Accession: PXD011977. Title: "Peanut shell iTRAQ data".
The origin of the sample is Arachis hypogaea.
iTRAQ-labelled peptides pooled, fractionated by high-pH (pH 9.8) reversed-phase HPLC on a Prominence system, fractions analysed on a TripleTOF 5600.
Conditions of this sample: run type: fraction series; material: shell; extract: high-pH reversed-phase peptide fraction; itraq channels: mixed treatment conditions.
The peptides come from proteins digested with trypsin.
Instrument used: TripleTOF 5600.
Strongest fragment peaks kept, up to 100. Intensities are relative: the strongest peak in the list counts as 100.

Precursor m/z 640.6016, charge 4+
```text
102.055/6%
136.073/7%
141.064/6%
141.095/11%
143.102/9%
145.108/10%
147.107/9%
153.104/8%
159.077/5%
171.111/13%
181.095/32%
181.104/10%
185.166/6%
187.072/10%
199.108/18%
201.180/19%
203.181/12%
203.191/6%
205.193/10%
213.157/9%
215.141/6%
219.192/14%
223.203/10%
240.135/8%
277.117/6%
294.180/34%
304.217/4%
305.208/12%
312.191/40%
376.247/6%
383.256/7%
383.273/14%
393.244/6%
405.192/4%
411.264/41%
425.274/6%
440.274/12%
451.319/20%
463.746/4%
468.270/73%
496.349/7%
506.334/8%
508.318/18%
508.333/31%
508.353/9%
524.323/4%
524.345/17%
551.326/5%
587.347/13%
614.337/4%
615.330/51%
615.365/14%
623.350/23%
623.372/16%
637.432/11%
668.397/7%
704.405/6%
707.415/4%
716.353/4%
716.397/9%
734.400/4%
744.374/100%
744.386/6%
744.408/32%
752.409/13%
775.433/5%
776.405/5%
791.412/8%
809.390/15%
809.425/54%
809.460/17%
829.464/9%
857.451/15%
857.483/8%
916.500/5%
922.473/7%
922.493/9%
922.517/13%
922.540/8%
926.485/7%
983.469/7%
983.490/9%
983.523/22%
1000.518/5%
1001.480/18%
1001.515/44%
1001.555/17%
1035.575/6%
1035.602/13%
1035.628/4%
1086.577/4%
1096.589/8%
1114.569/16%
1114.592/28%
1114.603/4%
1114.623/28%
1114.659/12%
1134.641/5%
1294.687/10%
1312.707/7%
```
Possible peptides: {"[iTRAQ8plex]-YFELSGLPTLVIIGEDGK[iTRAQ8plex]": "almost certain"}
Chemical formula: C105[13C]14H191N25[15N]2O34
Calculated mass: 2558.4457 Da
Cleavages seen: 15 of 17
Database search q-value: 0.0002
Annotation: b1 468.270 | y5 809.425 | b2 615.330 | b6 1001.515 | internal-PTLV 411.264 | y3^2 312.191 | y2 508.333 | b6-H2O 983.523 | y1 451.319 | internal-PTLVI 524.345 | y3 623.372 | y9-H2O^2 615.365 | y6 922.517 | y7 1035.602 | a2 587.347 | y4 752.409 | a1 440.274 | tag ion 305.208 | internal-PTLVII 637.432 | b9-H2O 1294.687 | a4 829.464 | a3 716.397 | y5-H2O 791.412 | b7-H2O 1096.589 | b4 857.483 | b5-H2O 926.485 | immonium Y 136.073 | b9 1312.707 | b3 744.386 | immonium E 102.055 | internal-LPTL 425.274 | y8 1134.641 | b7 1114.603 | y4-H2O 734.400